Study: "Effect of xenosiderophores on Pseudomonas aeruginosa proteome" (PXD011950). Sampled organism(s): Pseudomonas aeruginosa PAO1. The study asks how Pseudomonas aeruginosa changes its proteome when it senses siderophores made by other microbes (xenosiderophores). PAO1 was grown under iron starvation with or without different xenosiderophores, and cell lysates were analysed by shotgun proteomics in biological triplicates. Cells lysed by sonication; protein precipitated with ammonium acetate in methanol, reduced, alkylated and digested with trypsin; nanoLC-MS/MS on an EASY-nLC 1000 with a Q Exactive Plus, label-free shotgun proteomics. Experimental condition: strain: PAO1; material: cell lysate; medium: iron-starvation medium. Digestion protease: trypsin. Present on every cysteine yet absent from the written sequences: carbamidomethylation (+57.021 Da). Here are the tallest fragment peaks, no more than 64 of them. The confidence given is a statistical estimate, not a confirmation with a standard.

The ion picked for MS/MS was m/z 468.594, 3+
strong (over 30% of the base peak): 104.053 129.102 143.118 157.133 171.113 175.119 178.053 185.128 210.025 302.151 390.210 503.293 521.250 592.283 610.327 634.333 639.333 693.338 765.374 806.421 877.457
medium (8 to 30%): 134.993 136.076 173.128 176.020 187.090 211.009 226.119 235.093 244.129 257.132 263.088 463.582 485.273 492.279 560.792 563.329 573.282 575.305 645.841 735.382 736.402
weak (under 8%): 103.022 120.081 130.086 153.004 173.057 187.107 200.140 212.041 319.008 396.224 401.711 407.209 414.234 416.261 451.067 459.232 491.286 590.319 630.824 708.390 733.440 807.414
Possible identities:
1. LAVDKALTANMTR	firm
Chemical formula: C59H106N18O19S | Explained intensity: 32% | Cleavages seen: 10 of 12 | Observed mass: 1402.760 Da
Fragment ions: {"104.053": "imm. M", "157.133": "a2", "175.119": "y1", "185.128": "b2", "407.209": "y3", "414.234": "AVDK internal", "521.250": "y4", "560.792": "y10^2", "592.283": "y5", "610.327": "y11^2", "645.841": "y12^2", "693.338": "y6", "806.421": "y7", "877.457": "y8"}